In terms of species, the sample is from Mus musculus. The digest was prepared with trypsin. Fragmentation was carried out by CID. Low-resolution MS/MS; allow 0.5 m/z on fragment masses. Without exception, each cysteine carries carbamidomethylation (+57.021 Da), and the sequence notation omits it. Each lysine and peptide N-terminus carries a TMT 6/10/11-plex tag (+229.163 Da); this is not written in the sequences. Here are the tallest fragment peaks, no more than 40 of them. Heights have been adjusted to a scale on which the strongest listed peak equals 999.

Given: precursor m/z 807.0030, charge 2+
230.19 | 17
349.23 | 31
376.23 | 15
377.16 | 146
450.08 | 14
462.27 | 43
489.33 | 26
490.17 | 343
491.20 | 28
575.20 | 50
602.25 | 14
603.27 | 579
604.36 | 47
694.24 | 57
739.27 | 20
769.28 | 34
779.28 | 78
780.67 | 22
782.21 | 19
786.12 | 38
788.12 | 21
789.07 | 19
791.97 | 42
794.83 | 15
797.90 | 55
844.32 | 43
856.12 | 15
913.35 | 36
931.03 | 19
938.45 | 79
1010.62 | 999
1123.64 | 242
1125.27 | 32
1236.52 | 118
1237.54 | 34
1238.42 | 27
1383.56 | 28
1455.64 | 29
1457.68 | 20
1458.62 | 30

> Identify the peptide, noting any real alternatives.
#1 FIIPGSPAIISIR, 99%

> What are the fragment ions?
349.23 = a1 | 377.16 = b1 | 462.27 = a2 | 490.17 = b2 | 491.20 = b2 isotope | 575.20 = a3 | 603.27 = b3 | 604.36 = b3 isotope | 739.27 = b5-H2O | 769.28 = y7 | 797.90 = p-H2O(2+) | 844.32 = b6 | 913.35 = y9 | 1010.62 = y10 | 1123.64 = y11 | 1236.52 = y12 | 1237.54 = y12 isotope

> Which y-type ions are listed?
y7, y9, y10, y11 and y12.

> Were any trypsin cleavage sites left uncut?
It has none.

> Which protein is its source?
Protocadherin alpha-10 (Pcdha10, Q91Y20), residues 884 to 896; the same sequence is also encoded elsewhere (other genes: 18).